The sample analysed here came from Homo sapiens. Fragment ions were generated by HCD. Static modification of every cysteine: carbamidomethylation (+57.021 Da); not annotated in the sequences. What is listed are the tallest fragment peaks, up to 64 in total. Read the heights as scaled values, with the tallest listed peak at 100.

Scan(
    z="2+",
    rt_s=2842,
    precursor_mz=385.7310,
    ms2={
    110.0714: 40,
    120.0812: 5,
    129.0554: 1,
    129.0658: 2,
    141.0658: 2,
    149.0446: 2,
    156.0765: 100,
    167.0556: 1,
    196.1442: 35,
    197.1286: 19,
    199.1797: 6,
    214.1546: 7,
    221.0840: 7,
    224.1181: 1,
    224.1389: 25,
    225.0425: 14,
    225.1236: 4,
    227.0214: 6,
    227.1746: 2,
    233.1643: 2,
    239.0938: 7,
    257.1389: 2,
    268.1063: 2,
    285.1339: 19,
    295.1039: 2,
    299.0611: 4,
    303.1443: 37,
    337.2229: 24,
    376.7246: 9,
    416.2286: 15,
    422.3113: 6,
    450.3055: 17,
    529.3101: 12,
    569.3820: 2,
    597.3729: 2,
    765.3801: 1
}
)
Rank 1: QLLLFH
ID confidence: 0.95
Also possible: none
Modified residues: none | Monoisotopic mass: 769.4487 Da | Error: -1.6 ppm | Intensity explained: 73% | Neutral mass: 769.447 Da
Identified fragments: 110.0714 is imm. H; 120.0812 is imm. F; 156.0765 is y1; 199.1797 is internal-LL-CO; 214.1546 is a2; 224.1389 is b2-H2O; 225.1236 is b2-NH3; 227.1746 is internal-LL; 285.1339 is y2-H2O; 303.1443 is y2; 337.2229 is b3-H2O; 376.7246 is prec-H2O^2; 416.2286 is y3; 450.3055 is b4-H2O; 529.3101 is y4; 597.3729 is b5-H2O